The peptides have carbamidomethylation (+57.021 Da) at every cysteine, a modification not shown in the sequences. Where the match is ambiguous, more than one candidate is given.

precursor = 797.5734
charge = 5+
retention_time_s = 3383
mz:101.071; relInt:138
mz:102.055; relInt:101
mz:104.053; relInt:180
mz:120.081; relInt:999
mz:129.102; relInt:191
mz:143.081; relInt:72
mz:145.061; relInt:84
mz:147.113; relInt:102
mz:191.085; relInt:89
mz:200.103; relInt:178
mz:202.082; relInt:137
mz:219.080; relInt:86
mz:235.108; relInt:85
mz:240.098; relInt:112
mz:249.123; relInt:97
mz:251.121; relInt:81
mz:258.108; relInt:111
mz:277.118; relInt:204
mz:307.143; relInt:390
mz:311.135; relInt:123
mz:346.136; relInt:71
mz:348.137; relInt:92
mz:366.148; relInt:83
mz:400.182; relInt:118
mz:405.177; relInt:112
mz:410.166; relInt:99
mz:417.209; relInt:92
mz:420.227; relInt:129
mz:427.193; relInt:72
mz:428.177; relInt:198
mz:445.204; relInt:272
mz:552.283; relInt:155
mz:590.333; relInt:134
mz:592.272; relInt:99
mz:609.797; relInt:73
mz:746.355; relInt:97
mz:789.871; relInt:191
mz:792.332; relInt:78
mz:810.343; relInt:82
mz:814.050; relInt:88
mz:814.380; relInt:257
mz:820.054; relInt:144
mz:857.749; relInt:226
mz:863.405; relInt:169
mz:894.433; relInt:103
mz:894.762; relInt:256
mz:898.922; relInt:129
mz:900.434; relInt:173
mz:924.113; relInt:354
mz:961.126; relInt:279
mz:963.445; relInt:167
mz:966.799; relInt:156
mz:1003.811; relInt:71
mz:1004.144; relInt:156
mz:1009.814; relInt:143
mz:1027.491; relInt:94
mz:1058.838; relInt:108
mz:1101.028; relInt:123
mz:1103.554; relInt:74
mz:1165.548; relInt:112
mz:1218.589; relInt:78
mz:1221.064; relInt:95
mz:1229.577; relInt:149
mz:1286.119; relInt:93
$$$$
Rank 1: GSSNVFSMFEQAQIQEFKEAFSCIDQNRDGIICK (confidence 99%)
Mods: only the fixed ones
Chemical formula: C171H263N47O57S3
Bonds covered: 25 of 33
Source protein: Myosin regulatory light chain 2, atrial isoform (MYL7, Q01449)
Protein positions: 21-54
Species: Homo sapiens
Order taken from the database: G1-S2, S3-N4, S7-M8, C23-I24, Q26-D29, G30-I31
Ion assignments:
m/z 147.11: y1 +K
m/z 307.14: y2 +C
m/z 420.23: y3 +I
m/z 590.33: y5 +GI
m/z 1103.55: y9
m/z 552.28: y9++
m/z 1218.59: y10 +D
m/z 609.80: y10++
m/z 746.36: y12++ +CI
m/z 789.87: y13++ +S
m/z 863.41: y14++ +F
m/z 898.92: y15++ +A
m/z 963.45: y16++ +E
m/z 1027.49: y17++ +K
m/z 1101.03: y18++ +F
m/z 1165.55: y19++ +E
m/z 1229.58: y20++ +Q
m/z 820.05: y20+++
m/z 1286.12: y21++ +I
m/z 857.75: y21+++
m/z 900.43: y22+++ +Q
m/z 924.11: y23+++ +A
m/z 966.80: y24+++ +Q
m/z 1009.81: y25+++ +E
m/z 1058.84: y26+++ +F
m/z 145.06: b2 +GS
m/z 346.14: b4 +SN
m/z 445.20: b5 +V
m/z 592.27: b6 +F
m/z 810.34: b8 +SM
m/z 129.10: y1-H2O
m/z 1221.06: y20-NH3++
m/z 427.19: b5-H2O
m/z 428.18: b5-NH3
m/z 792.33: b8-H2O
m/z 417.21: a5
m/z 191.09: int SM-CO
m/z 200.10: int QA
m/z 202.08: int SN
m/z 219.08: int SM
m/z 235.11: int FS
m/z 240.10: int EQ-H2O
m/z 249.12: int FE-CO
m/z 258.11: int EQ
m/z 277.12: int FE
m/z 348.14: int FSM-H2O
m/z 366.15: int FSM
m/z 405.18: int FEQ
m/z 101.07: imm. Q
m/z 102.06: imm. E
m/z 104.05: imm. M
m/z 120.08: imm. F

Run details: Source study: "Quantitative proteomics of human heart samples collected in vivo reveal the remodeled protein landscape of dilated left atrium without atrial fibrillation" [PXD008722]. Organism of origin: Homo sapiens. The sample: material: right atrium biopsy; clinical group: mitral valve regurgitation; fraction: 5. The proteins underwent trypsin digestion. Measured on Q Exactive (HCD).